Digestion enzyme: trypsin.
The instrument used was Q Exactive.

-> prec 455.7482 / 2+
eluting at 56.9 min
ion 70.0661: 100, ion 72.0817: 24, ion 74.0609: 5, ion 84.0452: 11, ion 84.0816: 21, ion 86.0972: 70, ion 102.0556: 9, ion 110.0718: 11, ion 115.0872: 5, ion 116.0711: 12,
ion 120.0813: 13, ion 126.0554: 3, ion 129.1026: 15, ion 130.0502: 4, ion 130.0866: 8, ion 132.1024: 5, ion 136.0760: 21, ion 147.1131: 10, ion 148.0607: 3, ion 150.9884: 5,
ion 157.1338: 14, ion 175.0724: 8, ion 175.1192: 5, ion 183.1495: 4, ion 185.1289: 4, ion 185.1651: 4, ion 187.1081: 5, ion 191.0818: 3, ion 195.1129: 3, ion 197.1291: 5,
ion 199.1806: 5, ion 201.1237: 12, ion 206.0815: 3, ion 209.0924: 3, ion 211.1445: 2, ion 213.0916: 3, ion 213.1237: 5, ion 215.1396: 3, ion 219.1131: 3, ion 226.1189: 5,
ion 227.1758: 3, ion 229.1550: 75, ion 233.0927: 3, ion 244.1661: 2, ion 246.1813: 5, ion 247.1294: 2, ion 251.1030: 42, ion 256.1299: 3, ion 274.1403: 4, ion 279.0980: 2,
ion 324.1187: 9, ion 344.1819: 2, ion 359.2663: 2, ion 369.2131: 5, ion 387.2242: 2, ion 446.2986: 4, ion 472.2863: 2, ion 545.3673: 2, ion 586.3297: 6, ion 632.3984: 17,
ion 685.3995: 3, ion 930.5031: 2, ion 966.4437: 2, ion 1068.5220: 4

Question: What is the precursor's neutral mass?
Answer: Multiplying (m/z − 1.00728) by 2 gives a neutral mass of 909.482 Da.

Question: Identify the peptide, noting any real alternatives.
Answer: DYSVSLVK (almost certain)

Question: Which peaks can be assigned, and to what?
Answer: 72.08 V immonium, 84.08 K-NH3 immonium, 86.10 L/I immonium, 129.10 y1-H2O, 130.09 y1-NH3, 136.08 Y immonium, 147.11 y1, 187.11 int. SV, 201.12 int. SL, 215.14 y4-NH3++, 229.16 y2-NH3, 246.18 y2, 251.10 a2, 256.13 int. SVS-H2O, 274.14 int. SVS, 279.10 b2, 359.27 y3, 387.22 int. SVSL, 446.30 y4, 545.37 y5, 632.40 y6

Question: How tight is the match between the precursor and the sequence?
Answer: The deviation from the calculated m/z of 455.7477 is +1.2 ppm.